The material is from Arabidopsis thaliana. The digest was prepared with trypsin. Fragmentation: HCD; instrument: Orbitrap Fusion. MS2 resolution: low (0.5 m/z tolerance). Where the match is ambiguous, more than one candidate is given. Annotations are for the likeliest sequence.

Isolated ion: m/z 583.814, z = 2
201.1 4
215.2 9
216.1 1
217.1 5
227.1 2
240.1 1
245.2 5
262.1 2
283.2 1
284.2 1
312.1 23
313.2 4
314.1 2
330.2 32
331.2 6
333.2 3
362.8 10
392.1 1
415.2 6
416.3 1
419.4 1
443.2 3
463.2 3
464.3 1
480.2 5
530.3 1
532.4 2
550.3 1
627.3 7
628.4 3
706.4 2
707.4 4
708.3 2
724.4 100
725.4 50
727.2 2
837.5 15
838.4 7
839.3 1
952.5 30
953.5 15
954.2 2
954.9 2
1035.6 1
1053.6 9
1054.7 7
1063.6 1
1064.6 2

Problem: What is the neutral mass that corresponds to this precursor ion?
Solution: The expression (m/z − 1.00728) × 2 evaluates to 1165.613 Da.

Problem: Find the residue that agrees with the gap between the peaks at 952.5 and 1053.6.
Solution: Subtraction gives 101.1, which matches the residue mass of threonine (T) (101.0).

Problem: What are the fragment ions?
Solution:
- b2, 215.2
- y2-NH3, 245.2
- y2, 262.1
- b3-H2O, 312.1
- b3, 330.2
- y3, 333.2
- y6^2, 362.8
- a4, 415.2
- b4, 443.2
- y4-NH3, 463.2
- y4-NH3 M+1, 464.3
- y4, 480.2
- y5, 627.3
- y5 M+1, 628.4
- y6-NH3, 707.4
- y6-NH3 M+1, 708.3
- y6, 724.4
- y6 M+1, 725.4
- y7, 837.5
- y7 M+1, 838.4
- y8, 952.5
- y8 M+1, 953.5
- y9, 1053.6
- y9 M+1, 1054.7

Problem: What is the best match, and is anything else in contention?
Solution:
- LTDLPFFASR [almost certain, 99%]

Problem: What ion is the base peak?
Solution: mz=724.4; ion=y6; description=the last 6 residues (PFFASR), charge 1+